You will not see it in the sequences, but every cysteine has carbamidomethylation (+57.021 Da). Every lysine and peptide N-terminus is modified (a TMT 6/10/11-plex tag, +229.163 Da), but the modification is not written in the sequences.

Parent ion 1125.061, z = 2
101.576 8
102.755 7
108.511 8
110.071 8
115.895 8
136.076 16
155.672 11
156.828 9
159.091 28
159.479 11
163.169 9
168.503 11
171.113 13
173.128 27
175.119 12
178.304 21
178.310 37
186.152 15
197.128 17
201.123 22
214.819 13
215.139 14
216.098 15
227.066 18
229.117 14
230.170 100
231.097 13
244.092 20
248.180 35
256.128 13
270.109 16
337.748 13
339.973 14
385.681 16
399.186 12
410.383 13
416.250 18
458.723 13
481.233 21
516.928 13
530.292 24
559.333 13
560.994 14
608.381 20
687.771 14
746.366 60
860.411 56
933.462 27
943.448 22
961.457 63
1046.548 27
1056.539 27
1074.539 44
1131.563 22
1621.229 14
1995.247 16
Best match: WNTDNTLGTEITVEDQLA [85%]
Chemical formula: C94[13C]4H154N23[15N]O36
Calculated monoisotopic mass: 2248.1062 Da
Explained intensity: 44%
Cleavages seen: 7 of 17
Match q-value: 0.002
Protein: Non-selective voltage-gated ion channel VDAC1 (Vdac1, Q60932)
Specificity: one end was not made by the enzyme
Assigned peaks: 159.09 immonium W, 230.17 whole tag, 416.25 b1, 530.29 b2, 746.37 b4, 860.41 b5, 933.46 a6, 943.45 b6-H2O, 961.46 b6, 1046.55 a7, 1056.54 b7-H2O, 1074.54 b7, 1131.56 b8

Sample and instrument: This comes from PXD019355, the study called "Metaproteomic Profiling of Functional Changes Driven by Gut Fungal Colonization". The sample derives from Mus musculus. Sample details: material: jejunal tissue. Digestion was done with trypsin. Which instrument and fragmentation? Orbitrap Fusion Lumos and HCD.